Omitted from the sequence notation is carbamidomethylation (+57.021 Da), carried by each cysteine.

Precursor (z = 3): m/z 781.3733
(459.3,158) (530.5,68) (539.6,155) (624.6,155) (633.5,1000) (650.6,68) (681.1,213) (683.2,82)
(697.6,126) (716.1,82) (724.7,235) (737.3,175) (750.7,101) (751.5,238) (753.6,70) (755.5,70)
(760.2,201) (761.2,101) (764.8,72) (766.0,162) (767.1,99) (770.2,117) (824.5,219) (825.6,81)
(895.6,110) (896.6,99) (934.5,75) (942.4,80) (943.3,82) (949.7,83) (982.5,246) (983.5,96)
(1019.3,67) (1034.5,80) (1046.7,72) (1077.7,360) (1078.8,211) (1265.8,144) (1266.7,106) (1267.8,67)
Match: [Carbamyl]-DIKHDPSLQPWSASYDPGSAK (0.20); DIK[Carbamyl]HDPSLQPWSASYDPGSAK (0.15)
Observed mass: 2341.098 Da
Fragment matches, assuming the first: y5 (459.3) | y7 +YD (737.3) | y8 +S (824.5) | y9 +A (895.6) | y10 +S (982.5) | y12 +PW (1265.8) | y12^2 (633.5) | y13^2 +Q (697.6) | b8 (949.7) | b9 +Q (1077.7) | b9^2 (539.6) | b11^2 +PW (681.1) | b12^2 +S (724.7) | b13^2 +A (760.2) | b16^2 +SYD (942.4) | y8+i (825.6) | y10+i (983.5) | b9+i (1078.8) | y12+i (1266.7)

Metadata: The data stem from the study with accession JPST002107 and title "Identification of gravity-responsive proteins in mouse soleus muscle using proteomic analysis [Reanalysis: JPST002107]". Sample: Mus musculus. Sample conditions: strain: C57BL/6J; material: soleus muscle; treatment: hypergravity. The protein sample was treated with trypsin for digestion. The spectra were recorded on LTQ Orbitrap Elite. Fragment tolerance: 0.5 m/z.